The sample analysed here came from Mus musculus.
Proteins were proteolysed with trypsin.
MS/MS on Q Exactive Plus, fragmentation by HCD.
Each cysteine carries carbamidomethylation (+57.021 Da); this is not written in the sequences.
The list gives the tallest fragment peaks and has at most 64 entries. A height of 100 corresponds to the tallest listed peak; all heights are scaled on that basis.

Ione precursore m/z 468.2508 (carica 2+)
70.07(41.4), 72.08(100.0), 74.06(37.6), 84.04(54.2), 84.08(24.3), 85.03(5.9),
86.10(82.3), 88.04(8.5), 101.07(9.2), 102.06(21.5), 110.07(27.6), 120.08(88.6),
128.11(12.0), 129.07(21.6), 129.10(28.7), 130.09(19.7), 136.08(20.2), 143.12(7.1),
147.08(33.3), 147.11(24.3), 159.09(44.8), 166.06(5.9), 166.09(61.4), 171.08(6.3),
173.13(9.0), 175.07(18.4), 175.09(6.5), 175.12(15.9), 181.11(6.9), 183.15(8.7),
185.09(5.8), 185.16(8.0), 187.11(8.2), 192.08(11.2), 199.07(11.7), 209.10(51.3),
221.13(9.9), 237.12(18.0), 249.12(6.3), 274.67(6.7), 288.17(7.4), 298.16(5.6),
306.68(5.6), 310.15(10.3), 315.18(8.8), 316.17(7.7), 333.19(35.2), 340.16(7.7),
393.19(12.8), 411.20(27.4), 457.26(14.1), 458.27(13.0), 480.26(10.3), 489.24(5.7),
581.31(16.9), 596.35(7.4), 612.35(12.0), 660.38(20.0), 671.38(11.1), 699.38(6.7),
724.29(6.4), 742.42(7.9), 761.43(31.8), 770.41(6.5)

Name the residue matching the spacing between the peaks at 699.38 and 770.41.
Between the peaks lies a gap of 71.03, matching alanine (A), for which the residue mass is 71.04.

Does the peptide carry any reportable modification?
No, none.

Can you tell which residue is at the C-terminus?
Phenylalanine, F.

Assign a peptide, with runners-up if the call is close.
#1 SSTGRPIAF | 98%

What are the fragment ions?
y1 +F (166.09), y2 +A (237.12), y6 (660.38), y7 +T (761.43), b2 +SS (175.07), b5 +TGR (489.24), b7 +PI (699.38), b8 +A (770.41), a2 (147.08), a7 (671.38), a8 (742.42), internal TGR (315.18), P immonium (70.07), T immonium (74.06), L/I immonium (86.10), F immonium (120.08)

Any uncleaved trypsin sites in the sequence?
No, none.

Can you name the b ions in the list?
b2, b5, b7 and b8.